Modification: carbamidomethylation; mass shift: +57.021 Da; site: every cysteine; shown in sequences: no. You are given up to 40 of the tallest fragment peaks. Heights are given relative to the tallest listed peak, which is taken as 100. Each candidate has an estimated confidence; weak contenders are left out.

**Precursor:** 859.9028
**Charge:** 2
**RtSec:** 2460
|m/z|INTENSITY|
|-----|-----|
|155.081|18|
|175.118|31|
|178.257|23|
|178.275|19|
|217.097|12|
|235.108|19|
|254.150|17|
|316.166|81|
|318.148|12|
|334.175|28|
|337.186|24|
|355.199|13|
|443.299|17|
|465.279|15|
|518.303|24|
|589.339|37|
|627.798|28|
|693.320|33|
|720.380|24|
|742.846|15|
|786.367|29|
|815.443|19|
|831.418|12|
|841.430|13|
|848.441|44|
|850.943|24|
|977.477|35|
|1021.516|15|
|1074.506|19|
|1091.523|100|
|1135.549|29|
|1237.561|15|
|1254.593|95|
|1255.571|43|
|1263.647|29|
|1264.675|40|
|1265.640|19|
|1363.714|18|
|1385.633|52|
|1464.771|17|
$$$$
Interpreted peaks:
y1+ +R: 175.118
y4+ +SQK: 518.303
y5+ +A: 589.339
y6+ +M: 720.380
y7+ +Q: 848.441
y8+ +E: 977.477
y9+ +N: 1091.523
y10+ +Y: 1254.593
y10++: 627.798
y11+ +M: 1385.633
y11++: 693.320
y12++ +V: 742.846
y13++ +S: 786.367
b2+ +FS: 235.108
b3+ +V: 334.175
y7-NH3+: 831.418
y9-NH3+: 1074.506
y10-NH3+: 1237.561
b2-H2O+: 217.097
b3-H2O+: 316.166
internal SVM: 318.148
Best candidate: FSVMYNEQMASQKR
Chance of being right: 99%
Other possibilities: nothing close
Mods: none; Molecular formula: C73H115N21O23S2; Theoretical neutral mass: 1717.7916 Da; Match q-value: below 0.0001; Protein match: UbiE1 (Tmt1a, Q1XG79); Residues: 43-56; Measured neutral mass: 1717.791 Da; Order taken from the database: S11-K13

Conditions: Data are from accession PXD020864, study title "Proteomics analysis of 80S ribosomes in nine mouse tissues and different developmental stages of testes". The sample comes from Mus musculus. Sample details: material: liver; time: adult; extract: 80S ribosome (monosome) proteins. The sample was digested using trypsin. Fragmentation was carried out by HCD, with Orbitrap Fusion Lumos as the instrument.